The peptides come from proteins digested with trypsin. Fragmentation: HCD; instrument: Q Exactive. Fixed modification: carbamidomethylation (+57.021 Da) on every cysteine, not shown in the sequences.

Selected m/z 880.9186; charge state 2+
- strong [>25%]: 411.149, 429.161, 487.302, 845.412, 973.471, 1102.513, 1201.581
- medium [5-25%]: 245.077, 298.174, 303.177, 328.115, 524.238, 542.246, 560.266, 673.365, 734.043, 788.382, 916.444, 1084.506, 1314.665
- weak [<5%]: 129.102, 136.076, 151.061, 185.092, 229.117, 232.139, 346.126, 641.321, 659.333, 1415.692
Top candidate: DETTIVEGAGDADAIAGR [near certain, 99%]
Modified residues: none; Error: +0.1 ppm; Intensity explained: 90%; Bond coverage: 11 of 17; Precursor neutral mass: 1759.823 Da
Fragment assignments:
- 232.139: y2+
- 303.177: y3+
- 487.302: y5+
- 673.365: y7+
- 845.412: y9+
- 973.471: y11+
- 1102.513: y12+
- 1201.581: y13+
- 1314.665: y14+
- 1415.692: y15+
- 245.077: b2+
- 346.126: b3+
- 560.266: b5+
- 659.333: b6+
- 788.382: b7+
- 916.444: b9+
- 1084.506: y12-H2O+
- 328.115: b3-H2O+
- 429.161: b4-H2O+
- 542.246: b5-H2O+
- 641.321: b6-H2O+
- 229.117: int(VE)